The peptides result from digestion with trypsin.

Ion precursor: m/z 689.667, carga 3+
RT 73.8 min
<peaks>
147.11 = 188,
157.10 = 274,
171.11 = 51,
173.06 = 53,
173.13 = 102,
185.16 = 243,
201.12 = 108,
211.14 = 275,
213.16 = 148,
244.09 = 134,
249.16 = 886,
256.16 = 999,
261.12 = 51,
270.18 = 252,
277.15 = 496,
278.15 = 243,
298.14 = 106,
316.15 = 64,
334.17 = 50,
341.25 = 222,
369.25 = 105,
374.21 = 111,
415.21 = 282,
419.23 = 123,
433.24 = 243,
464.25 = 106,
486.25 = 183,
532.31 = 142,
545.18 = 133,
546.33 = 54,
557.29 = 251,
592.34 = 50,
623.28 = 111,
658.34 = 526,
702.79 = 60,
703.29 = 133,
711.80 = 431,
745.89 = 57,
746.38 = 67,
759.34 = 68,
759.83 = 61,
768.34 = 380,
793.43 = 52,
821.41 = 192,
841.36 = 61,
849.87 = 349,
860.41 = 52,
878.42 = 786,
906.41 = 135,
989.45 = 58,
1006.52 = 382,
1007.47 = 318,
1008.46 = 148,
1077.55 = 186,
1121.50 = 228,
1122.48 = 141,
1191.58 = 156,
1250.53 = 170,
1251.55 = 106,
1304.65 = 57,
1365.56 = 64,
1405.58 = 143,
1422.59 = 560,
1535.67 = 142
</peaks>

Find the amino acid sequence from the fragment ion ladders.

Charge 3+ and m/z 689.667 put the neutral mass of the precursor at 2065.979 Da.

Reading the y ions from the C-terminus, with water plus a proton (19.018) as the start:
y1 147.11: +128.09 = K
y2 278.15: +131.04 = M
y3 415.21: +137.06 = H
y4 486.25: +71.04 = A
y5 557.29: +71.04 = A
y6 658.34: +101.05 = T
y7 821.41: +163.07 = Y
y8 878.42: +57.01 = G
y9 1007.47: +129.05 = E
y10 1121.50: +114.03 = N
y11 1250.53: +129.03 = E
y12 1365.56: +115.03 = D
y13 1422.59: +57.03 = G
y14 1535.67: +113.08 = L/I
The last y ion falls 531.32 short of MH+, which corresponds to an unassigned stretch

The b ladder begins at 1.007 (a proton) and is read from the N-terminus:
b(n) 157.10: +156.09 = a gap (could be R, or G + V, in either order)
b(n) 256.16: +99.06 = V
b(n) 369.25: +113.09 = L/I
b(n) 532.31: +163.06 = Y

The steps fix {156.09}VLYLGDENEGYTAAHMK, where a mass stands for residues that they leave open. Each L may be isoleucine.

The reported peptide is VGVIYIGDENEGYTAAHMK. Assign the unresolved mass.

- VG: calculated 156.090, observed 156.09
The peptide's calculated mass is 2065.978 Da.

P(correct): 99%
Peak identities:
* 147.11 = y1
* 157.10 = b2
* 171.11 = internal IG
* 173.06 = internal GD
* 185.16 = internal VI-CO
* 213.16 = internal VI
* 244.09 = internal EN
* 249.16 = internal IY-CO
* 256.16 = b3
* 270.18 = internal GVI
* 277.15 = internal IY
* 278.15 = y2
* 334.17 = internal YIG
* 341.25 = a4
* 369.25 = b4
* 415.21 = y3
* 433.24 = internal GVIY
* 486.25 = y4
* 532.31 = b5
* 557.29 = y5
* 658.34 = y6
* 702.79 = y13-H2O++
* 703.29 = y13-NH3++
* 711.80 = y13++
* 759.34 = y14-H2O++
* 759.83 = y14-NH3++
* 768.34 = y14++
* 821.41 = y7
* 841.36 = y15-NH3++
* 849.87 = y15++
* 860.41 = y8-H2O
* 878.42 = y8
* 906.41 = y16++
* 989.45 = y9-H2O
* 1007.47 = y9
* 1121.50 = y10
* 1250.53 = y11
* 1365.56 = y12
* 1405.58 = y13-NH3
* 1422.59 = y13
* 1535.67 = y14